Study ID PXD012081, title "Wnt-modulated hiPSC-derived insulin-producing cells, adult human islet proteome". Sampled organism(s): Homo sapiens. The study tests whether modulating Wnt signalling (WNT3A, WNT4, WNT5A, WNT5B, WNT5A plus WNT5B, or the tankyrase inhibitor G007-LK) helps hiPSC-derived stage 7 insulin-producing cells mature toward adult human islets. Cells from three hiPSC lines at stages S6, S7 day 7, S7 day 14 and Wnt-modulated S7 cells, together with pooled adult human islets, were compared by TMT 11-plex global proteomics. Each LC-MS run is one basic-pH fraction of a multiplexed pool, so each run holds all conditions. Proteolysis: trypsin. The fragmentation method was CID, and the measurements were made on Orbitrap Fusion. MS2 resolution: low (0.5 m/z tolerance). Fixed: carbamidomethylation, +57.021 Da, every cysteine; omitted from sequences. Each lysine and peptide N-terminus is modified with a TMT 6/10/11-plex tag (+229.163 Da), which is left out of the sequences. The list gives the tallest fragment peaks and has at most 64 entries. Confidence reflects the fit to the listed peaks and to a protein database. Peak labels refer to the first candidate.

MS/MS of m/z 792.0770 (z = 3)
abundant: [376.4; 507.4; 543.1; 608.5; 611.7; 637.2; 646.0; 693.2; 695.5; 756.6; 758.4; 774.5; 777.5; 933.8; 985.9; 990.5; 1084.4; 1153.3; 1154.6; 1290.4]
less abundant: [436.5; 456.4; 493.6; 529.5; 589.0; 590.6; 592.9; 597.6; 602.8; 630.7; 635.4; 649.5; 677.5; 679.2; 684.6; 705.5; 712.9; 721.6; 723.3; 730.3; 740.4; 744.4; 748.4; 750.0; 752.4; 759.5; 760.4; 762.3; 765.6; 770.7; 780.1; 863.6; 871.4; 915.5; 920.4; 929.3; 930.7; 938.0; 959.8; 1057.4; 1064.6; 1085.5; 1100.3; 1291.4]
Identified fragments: y5 (649.5) | y6 +Q (777.5) | y9 +GGV (990.5) | y10 +Y (1153.3) | y11 +H (1290.4) | y11++ (646.0) | y12++ +V (695.5) | y13++ +N (752.4) | y18+++ (677.5) | b3 +DAL (529.5) | b5 +TQ (758.4) | b6 +I (871.4) | b8 +NV (1084.4) | b9++ +H (611.7) | b10++ +Y (693.2) | b11++ +G (721.6) | b12++ +G (750.0) | b14++ +VQ (863.6) | b15++ +N (920.4) | b17++ +LC (1057.4) | y8-H2O (915.5) | b5-H2O (740.4) | b5 isotope (759.5) | b8 isotope (1085.5) | y11 isotope (1291.4)
What it could be:
#1 DALTQINVHYGGVQNLCSR	firm
PTMs: only the fixed ones | Elemental formula: C98[13C]4H165N30[15N]O32S | Theoretical neutral mass: 2373.2062 Da | Bonds covered: 14 of 18 | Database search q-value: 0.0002 | Order not fixed by the main ion series: A2-L3, T4-Q5, L16-C17, S18-R19